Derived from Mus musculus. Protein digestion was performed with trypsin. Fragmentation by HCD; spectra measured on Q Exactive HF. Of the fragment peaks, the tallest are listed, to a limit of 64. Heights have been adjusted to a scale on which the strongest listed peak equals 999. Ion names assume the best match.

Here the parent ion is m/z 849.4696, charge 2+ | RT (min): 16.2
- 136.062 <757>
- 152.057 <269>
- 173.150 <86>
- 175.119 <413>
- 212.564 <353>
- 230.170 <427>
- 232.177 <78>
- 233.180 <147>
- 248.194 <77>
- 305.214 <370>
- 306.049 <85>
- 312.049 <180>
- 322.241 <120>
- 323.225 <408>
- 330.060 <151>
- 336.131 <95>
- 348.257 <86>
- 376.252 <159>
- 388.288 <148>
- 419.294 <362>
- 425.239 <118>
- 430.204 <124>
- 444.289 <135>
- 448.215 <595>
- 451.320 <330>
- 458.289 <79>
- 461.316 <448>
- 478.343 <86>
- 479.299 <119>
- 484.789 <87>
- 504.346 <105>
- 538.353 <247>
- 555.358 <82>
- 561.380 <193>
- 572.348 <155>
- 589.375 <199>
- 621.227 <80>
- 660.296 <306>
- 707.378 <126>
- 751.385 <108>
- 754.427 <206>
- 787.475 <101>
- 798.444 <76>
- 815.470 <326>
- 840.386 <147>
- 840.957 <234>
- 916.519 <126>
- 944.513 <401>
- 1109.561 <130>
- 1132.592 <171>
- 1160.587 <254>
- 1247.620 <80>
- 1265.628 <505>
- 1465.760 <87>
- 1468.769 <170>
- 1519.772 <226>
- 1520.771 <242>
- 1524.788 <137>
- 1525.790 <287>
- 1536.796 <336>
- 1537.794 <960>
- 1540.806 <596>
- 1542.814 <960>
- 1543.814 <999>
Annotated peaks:
451.320,y1
538.353,y2
754.427,y4
1109.561,y7
461.316,b1
589.375,b2
815.470,b4
944.513,b5
1160.587,b7
1247.620,b8
572.348,b2-NH3
798.444,b4-NH3
561.380,a2
787.475,a4
916.519,a5
1132.592,a7
840.957,p-NH3 2+
305.214,intact tag
Proposed peptide: (+304.21)-RQPEESESK(+304.21) (confidence 99%)
Molecular formula: C59[13C]14H122N16[15N]4O25; Calculated monoisotopic mass: 1696.9241 Da; Error: +0.3 ppm; Matched intensity: 25%; Protein: Protein SON (Son, Q9QX47); Location: 131-139; Protein's organism: Mus musculus; Observed mass: 1696.925 Da; Stretches of unproven order: P3-E4, S6-E7